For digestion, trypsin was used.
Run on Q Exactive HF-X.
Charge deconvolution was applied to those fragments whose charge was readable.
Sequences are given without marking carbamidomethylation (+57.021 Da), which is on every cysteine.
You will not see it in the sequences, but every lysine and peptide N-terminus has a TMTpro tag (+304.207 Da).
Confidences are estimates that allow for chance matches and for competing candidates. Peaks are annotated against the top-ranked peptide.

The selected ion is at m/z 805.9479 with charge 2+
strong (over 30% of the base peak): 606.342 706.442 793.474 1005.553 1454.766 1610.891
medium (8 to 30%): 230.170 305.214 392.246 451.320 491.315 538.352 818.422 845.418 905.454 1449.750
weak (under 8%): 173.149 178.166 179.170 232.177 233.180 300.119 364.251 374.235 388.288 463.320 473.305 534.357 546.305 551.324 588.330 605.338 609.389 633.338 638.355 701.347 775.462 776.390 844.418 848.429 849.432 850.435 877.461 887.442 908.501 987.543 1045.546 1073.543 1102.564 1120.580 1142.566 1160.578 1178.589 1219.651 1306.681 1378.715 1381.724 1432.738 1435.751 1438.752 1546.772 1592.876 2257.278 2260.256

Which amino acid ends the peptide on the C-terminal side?
Residue: lysine (K).

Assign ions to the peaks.
internal PDS: 300.119
tag ion: 305.214
a(1): 364.251
b(1): 392.246
y(1): 451.320
a(2): 463.320
b(2)-H2O: 473.305
b(2): 491.315
y(2): 538.352
b(3)-H2O: 588.330
b(3): 606.342
y(3): 609.389
y(4): 706.442
y(5)-H2O: 775.462
y(5): 793.474
b(5): 818.422
a(6): 877.461
b(6)-H2O: 887.442
b(6): 905.454
y(6): 908.501
y(7)-H2O: 987.543
y(7): 1005.553
a(8): 1045.546
b(8): 1073.543
y(8)-H2O: 1102.564
y(8): 1120.580
b(9)-H2O: 1142.566
b(9): 1160.578
y(9): 1219.651
prec: 1610.891

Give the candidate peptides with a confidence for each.
SVDPDSPASK
Match confidence: 99%